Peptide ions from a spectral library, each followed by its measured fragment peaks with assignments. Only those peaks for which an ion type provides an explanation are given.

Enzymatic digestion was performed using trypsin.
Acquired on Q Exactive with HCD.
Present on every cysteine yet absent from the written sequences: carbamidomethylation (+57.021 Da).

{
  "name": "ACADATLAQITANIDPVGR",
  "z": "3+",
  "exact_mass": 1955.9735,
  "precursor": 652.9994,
  "MZ": [101.072,173.093,175.119,186.088,197.128,200.103,204.080,214.155,215.139,232.075,232.141,242.150,347.102,418.139,428.263,543.290,572.214,590.221,656.374,685.296,703.311,770.416,774.346,841.455,902.401,925.470,942.502,1055.590],
  "h": [14,7,17,9,9,17,13,7,10,31,7,26,6,9,100,40,11,10,15,16,16,35,10,36,13,9,63,17],
  "assignment": ["imm Q","int(AT)","y1","int(AN)","int(PV)","int(AQ)","a2","int(QI-28)","int(TL)","b2","y2","int(QI)","int(CAD)","b4","y4","y5","b6-18","b6","y6","b7-18","b7","y7","b8","y8","b9","y9-17","y9","y10"]
}
Probability: 99%

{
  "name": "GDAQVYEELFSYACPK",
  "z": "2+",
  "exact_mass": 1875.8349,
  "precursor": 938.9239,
  "MZ": [101.072,120.081,129.103,133.043,136.076,147.113,173.057,200.103,200.139,216.099,226.156,228.135,244.093,244.166,299.174,315.130,354.142,355.126,372.152,404.198,443.225,454.197,471.221,475.233,634.291,638.298,725.330,872.400,985.483,1114.524,1243.558,1406.633,1505.710,1506.704],
  "h": [25,39,8,5,22,8,7,45,8,14,5,18,45,42,6,8,14,5,37,41,16,23,33,20,6,21,38,44,31,38,49,100,25,28],
  "assignment": ["imm Q","imm F","y1-18","imm C(cam)","imm Y","y1","b2","int(AQ)","int(QV-28)","a3","y2-18","int(QV)","b3","y2","int(AQV)","int(DAQ)","b4-18","b4-17","b4","y3","a5","b5-17","b5","y4","b6","y5","y6","y7","y8","y9","y10","y11","y12","y12 isotope"]
}
Probability: 99%